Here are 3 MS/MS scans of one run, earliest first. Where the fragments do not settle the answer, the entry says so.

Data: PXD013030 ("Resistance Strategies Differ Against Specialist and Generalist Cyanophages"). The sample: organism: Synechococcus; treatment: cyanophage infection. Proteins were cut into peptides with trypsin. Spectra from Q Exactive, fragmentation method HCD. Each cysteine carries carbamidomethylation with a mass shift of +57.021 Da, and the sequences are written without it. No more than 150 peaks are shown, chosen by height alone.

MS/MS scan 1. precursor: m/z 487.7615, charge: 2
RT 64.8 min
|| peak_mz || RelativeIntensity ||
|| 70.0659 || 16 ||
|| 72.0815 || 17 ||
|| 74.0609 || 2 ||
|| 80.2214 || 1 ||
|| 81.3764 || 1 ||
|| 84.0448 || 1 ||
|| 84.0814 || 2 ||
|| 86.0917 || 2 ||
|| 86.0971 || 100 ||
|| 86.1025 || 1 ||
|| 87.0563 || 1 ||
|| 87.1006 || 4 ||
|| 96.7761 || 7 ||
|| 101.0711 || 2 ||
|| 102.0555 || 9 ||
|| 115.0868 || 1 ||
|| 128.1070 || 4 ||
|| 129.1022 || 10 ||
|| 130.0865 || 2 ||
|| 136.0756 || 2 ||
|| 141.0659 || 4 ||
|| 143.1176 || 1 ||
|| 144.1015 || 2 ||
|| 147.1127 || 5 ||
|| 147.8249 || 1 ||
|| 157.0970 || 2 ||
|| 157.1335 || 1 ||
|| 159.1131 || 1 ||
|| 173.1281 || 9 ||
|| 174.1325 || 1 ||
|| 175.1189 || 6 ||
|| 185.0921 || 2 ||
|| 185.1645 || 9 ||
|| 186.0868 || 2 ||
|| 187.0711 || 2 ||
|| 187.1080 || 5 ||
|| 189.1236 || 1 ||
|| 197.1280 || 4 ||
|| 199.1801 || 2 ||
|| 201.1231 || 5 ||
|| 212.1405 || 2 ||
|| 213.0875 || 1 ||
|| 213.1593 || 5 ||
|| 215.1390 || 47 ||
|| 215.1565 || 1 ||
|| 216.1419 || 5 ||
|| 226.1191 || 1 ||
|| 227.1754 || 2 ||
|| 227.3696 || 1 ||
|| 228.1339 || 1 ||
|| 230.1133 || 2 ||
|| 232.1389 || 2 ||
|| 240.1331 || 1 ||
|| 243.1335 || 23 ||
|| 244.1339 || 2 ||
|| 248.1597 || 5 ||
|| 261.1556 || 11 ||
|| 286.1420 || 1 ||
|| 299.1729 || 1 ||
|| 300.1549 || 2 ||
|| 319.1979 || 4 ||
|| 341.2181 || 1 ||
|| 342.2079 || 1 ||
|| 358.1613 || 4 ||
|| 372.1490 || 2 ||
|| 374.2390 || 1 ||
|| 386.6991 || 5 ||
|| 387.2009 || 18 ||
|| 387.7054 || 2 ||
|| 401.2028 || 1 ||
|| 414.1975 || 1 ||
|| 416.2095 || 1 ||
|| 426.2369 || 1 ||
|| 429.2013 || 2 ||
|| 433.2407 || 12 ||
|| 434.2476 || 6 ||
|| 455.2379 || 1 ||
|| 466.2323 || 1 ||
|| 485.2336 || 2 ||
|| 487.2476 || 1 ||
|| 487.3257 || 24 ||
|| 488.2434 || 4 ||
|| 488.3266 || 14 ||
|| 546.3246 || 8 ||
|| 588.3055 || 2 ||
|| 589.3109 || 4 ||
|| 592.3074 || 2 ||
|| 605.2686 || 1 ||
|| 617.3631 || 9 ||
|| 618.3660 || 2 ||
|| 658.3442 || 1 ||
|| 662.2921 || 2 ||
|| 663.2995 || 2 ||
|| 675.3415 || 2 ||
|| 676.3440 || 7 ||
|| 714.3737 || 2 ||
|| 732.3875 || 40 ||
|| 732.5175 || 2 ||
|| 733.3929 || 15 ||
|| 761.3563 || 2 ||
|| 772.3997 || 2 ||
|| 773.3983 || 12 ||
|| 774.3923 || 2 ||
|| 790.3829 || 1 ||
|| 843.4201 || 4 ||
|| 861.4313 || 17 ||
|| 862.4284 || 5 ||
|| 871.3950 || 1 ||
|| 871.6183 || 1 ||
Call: LEDAINATK (75%) or IEDALNATK (25%)
These differ only by I and L, which have the same mass.
Precursor neutral mass: 973.508 Da
Fragment annotation for the leading candidate: imm(L/I) at 86.0971 | a2 at 215.1390 | y7 at 732.3875 | b2 at 243.1335 | y8 at 861.4313 | y7 13C at 733.3929 | y4 at 433.2407 | y1-H2O at 129.1022 | imm(E) at 102.0555 | y6 at 617.3631 | y5 at 546.3246 | y4 13C at 434.2476 | y1 at 147.1127 | a2 13C at 216.1419 | y8 13C at 862.4284 | y2 at 248.1597 | b3 at 358.1613 | y3 at 319.1979 | y8-H2O at 843.4201 | imm(L/I) 13C at 87.1006 | internal-DAI at 300.1549 | y1-NH3 at 130.0865 | internal-NA at 186.0868 | imm(T) at 74.0609 | y6 13C at 618.3660 | b4 at 429.2013 | imm(K-NH3) at 84.0814 | y7-H2O at 714.3737 | internal-DA at 187.0711 | imm(E-H2O) at 84.0448 | internal-DAIN at 414.1975 | y4-NH3 at 416.2095 | a4 at 401.2028 | internal-AIN at 299.1729 | internal-IN at 228.1339 | imm(N) at 87.0563

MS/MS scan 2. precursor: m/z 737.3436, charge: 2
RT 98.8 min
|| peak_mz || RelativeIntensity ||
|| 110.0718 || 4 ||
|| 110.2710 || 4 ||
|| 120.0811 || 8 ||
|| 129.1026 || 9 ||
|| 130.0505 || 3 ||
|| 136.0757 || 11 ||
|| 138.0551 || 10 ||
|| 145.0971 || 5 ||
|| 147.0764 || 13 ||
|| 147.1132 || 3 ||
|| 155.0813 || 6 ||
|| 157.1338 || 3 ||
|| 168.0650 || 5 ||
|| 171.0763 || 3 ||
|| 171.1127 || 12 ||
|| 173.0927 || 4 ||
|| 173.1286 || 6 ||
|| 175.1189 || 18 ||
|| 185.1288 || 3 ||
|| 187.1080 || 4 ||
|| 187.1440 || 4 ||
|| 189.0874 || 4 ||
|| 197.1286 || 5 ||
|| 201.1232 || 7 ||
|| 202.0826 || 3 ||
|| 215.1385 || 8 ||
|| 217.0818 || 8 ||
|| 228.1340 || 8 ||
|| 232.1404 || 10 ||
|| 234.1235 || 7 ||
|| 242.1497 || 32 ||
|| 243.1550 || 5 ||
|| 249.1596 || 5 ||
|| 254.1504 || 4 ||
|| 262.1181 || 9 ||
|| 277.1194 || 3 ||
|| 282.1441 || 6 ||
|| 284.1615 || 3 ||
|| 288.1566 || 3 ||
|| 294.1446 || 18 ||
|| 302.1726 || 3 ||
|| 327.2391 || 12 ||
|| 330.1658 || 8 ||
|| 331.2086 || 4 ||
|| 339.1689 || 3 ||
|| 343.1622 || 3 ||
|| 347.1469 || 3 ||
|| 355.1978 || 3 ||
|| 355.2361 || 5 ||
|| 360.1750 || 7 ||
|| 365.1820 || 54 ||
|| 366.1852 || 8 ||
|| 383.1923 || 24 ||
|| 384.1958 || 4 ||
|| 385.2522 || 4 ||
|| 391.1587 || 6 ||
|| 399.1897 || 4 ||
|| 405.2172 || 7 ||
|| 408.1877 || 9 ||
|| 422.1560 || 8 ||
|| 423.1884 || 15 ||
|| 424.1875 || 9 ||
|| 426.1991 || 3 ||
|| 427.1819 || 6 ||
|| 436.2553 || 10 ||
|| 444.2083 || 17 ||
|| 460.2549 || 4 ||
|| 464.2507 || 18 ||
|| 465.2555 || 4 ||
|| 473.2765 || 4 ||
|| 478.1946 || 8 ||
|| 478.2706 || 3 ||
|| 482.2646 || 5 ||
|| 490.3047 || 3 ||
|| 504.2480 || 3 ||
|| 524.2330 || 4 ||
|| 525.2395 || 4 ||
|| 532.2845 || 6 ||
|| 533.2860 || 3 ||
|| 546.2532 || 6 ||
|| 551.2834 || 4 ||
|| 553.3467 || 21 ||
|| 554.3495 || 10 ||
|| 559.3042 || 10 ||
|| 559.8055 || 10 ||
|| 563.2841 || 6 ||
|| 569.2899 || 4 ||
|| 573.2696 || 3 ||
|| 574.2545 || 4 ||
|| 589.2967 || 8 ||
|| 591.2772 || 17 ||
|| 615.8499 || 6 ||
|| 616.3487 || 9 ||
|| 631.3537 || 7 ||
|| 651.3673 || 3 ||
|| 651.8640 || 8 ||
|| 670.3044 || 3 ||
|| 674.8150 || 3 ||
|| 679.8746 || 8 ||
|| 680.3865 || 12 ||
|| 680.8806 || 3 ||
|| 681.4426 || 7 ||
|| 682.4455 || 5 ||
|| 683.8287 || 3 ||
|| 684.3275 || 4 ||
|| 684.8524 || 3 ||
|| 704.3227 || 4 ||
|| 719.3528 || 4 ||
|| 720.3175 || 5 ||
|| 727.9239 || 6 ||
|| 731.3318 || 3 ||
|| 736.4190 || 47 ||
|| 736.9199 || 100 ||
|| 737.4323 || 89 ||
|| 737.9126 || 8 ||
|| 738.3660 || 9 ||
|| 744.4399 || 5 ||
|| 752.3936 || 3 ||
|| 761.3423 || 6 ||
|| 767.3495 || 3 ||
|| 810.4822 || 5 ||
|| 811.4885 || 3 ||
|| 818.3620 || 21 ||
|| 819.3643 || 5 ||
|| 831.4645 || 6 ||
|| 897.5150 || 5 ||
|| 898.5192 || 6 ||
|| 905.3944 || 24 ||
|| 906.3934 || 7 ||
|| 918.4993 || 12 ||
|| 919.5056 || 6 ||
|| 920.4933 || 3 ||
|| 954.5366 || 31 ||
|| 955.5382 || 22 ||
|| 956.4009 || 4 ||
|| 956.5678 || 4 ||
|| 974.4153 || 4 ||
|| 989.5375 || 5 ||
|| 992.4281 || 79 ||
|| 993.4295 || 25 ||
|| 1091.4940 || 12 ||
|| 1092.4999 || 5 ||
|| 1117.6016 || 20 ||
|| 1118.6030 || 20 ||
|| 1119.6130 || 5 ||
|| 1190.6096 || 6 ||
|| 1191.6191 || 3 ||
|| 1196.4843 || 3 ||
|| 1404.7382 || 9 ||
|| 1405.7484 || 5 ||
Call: (-17.03)-QVATVSSGGDEEVGR (99%)
Molecular formula: C59H96N18O26
Explained intensity: 27%
Precursor neutral mass: 1472.673 Da
Order taken from the database: Q1-A3
Fragment annotation: y10 at 992.4281 | b4-H2O at 365.1820 | y10 13C at 993.4295 | y9 at 905.3944 | b4 at 383.1923 | y8 at 818.3620 | b5-H2O at 464.2507 | y1 at 175.1189 | y11 at 1091.4940 | y2 at 232.1404 | y5 at 589.2967 | b4-H2O 13C at 366.1852 | y9 13C at 906.3934 | y11 2+ at 546.2532 | b3 at 282.1441 | y7 at 761.3423 | y8 13C at 819.3643 | b5 at 482.2646 | y11 13C at 1092.4999 | b6 at 569.2899 | y3 at 331.2086 | y10-H2O at 974.4153 | b6-H2O at 551.2834 | b4 13C at 384.1958 | b5-H2O 13C at 465.2555 | y4 at 460.2549 | a3 at 254.1504 | y6 at 704.3227 | internal-SGG at 202.0826 | internal-TVS at 288.1566 | a4 at 355.1978

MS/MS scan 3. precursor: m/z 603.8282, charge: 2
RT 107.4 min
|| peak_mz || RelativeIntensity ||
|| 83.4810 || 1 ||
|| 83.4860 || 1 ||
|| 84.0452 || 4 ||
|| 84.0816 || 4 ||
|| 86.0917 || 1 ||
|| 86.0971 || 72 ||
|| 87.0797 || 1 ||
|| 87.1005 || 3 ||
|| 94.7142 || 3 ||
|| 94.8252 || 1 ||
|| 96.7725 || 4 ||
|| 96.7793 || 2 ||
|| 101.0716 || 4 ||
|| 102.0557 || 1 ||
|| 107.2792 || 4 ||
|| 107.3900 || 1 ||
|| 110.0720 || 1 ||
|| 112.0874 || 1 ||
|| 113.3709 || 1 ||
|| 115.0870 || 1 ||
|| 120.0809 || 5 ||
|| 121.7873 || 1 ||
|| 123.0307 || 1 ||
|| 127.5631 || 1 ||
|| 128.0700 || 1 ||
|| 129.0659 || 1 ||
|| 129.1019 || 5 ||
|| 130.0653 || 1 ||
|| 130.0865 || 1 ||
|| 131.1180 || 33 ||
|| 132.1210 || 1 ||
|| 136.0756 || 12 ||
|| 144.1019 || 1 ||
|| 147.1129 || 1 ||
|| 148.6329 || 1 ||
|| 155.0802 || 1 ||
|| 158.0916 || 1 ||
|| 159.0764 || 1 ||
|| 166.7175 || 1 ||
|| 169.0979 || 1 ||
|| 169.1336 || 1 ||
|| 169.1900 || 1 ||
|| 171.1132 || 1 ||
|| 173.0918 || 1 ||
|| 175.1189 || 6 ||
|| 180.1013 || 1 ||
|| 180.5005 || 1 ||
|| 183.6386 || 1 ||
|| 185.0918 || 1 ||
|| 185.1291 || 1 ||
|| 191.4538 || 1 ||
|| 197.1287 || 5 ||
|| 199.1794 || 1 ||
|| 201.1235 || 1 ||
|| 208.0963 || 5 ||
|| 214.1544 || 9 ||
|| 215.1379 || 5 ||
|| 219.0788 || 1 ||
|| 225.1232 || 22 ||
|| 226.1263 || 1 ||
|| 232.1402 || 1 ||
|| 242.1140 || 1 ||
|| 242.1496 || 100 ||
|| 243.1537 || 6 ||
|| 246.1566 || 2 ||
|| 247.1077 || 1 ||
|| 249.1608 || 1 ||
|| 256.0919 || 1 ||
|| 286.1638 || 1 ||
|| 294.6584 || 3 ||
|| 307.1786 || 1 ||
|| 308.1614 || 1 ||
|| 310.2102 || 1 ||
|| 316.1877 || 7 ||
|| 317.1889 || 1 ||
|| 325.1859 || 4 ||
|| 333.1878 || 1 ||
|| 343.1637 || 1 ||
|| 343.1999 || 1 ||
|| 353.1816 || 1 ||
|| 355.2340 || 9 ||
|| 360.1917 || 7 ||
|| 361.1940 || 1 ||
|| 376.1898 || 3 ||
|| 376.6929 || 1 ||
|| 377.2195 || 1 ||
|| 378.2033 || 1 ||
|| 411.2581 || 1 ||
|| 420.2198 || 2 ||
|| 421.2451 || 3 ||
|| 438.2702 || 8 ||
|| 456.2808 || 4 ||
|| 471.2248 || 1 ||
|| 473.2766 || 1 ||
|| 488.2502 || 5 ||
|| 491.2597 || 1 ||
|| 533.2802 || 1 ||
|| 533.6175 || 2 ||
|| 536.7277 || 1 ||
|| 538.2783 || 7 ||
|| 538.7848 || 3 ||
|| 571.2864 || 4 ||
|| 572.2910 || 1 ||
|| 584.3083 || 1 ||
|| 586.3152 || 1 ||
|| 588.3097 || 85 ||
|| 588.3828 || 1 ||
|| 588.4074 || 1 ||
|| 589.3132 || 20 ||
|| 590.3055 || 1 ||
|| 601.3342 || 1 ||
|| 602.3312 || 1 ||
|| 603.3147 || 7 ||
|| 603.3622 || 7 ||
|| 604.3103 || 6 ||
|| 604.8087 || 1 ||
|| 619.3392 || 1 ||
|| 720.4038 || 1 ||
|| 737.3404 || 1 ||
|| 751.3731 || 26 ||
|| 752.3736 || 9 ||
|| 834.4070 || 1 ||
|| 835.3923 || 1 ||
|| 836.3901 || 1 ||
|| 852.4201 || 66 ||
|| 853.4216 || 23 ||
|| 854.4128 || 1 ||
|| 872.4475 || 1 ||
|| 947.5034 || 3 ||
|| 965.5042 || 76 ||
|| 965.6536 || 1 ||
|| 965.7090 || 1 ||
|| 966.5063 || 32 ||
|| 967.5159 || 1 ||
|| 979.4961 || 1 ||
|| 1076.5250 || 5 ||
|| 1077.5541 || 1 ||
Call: LQITYPASTGR (99%)
Molecular formula: C53H87N15O17
Explained intensity: 79%
Precursor neutral mass: 1205.642 Da
Order taken from the database: L1-Q2
Fragment annotation: b2 at 242.1496 | y6 at 588.3097 | y9 at 965.5042 | imm(L/I) at 86.0971 | y8 at 852.4201 | y9 13C at 966.5063 | y7 at 751.3731 | y8 13C at 853.4216 | b2-NH3 at 225.1232 | y6 13C at 589.3132 | imm(Y) at 136.0756 | y7 13C at 752.3736 | a2 at 214.1544 | b3 at 355.2340 | b4-H2O at 438.2702 | internal-ITY-H2O at 360.1917 | y10-H2O 2+ at 538.2783 | b2 13C at 243.1537 | y1 at 175.1189 | internal-IT-H2O at 197.1287 | internal-IT at 215.1379 | imm(Q-NH3) at 84.0452 | imm(Q) at 101.0716 | y6-NH3 at 571.2864 | internal-QIT-H2O at 325.1859 | b4 at 456.2808 | y6 2+ at 294.6584 | y7 2+ at 376.1898 | imm(L/I) 13C at 87.1005 | y10-H2O 2+ 13C at 538.7848 | y4 at 420.2198 | b2-NH3 13C at 226.1263 | y9 13C2 at 967.5159 | y3 at 333.1878 | y5 at 491.2597 | internal-ITY at 378.2033 | b5-H2O at 601.3342 | b5 at 619.3392 | y7 2+ 13C at 376.6929 | y8-NH3 at 835.3923 | y8-NH3 13C at 836.3901 | y2 at 232.1402 | imm(R-NH3) at 112.0874 | y8-H2O at 834.4070 | internal-ITY-H2O 13C at 361.1940 | internal-QIT at 343.1999 | y6-NH3 13C at 572.2910 | y1-NH3 at 158.0916 | internal-PA at 169.0979 | internal-AS at 159.0764